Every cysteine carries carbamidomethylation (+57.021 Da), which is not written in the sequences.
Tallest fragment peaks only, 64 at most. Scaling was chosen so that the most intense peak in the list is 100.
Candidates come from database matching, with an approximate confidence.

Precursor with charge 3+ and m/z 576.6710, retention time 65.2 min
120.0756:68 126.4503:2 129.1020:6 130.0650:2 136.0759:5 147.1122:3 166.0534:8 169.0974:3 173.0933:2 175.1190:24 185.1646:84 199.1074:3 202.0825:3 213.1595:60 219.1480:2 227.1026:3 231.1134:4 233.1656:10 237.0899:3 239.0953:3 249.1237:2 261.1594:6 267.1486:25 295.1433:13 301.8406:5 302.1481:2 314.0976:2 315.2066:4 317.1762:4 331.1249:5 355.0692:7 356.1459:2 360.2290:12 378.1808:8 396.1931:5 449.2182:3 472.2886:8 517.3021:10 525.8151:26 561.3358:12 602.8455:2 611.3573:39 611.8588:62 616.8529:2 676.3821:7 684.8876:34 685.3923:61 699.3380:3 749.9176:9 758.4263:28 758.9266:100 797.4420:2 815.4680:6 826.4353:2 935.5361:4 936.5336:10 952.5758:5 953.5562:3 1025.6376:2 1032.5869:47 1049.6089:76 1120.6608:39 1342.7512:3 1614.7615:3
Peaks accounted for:
  175.1190 y1+
  472.2886 y4+
  952.5758 y8+
  1120.6608 y10+
  611.3573 y11++
  684.8876 y12++
  758.4263 y13++
  213.1595 b2+
  360.2290 b3+
  935.5361 y8-NH3+
  1032.5869 y9-NH3+
  602.8455 y11-NH3++
  676.3821 y12-NH3++
  749.9176 y13-NH3++
  185.1646 a2+
  169.0974 internal AP
  173.0933 internal TA
  231.1134 internal FT-H2O
  233.1656 internal LF-CO
  249.1237 internal FT
  261.1594 internal LF
  267.1486 internal FF-CO
  295.1433 internal FF
  378.1808 internal FFT-H2O
  396.1931 internal FFT
Proposed peptide: VLFFTAPPLNRPSIR (high, 99%)
Elemental formula: C82H130N22O19
Theoretical neutral mass: 1726.9883 Da
Protein: BAH domain-containing protein (SMACR_03530, A0A8S9A7R0)
Location: 632-646
Organism: Sordaria macrospora
Precursor neutral mass: 1726.991 Da
Residues whose order the peaks leave open: V1-L2, A6-P7, P8-R11, P12-I14

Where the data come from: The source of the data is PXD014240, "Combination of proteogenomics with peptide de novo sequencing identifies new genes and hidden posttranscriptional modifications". The sample was prepared from Sordaria macrospora. Recorded for this sample: strain: R19027 (wild type); genotype: wild type; genome: PRJNA391581; material: mycelium; time: 7 days; medium: BMM liquid medium; method: trypsin digestion, pH 8. The sample was digested using trypsin.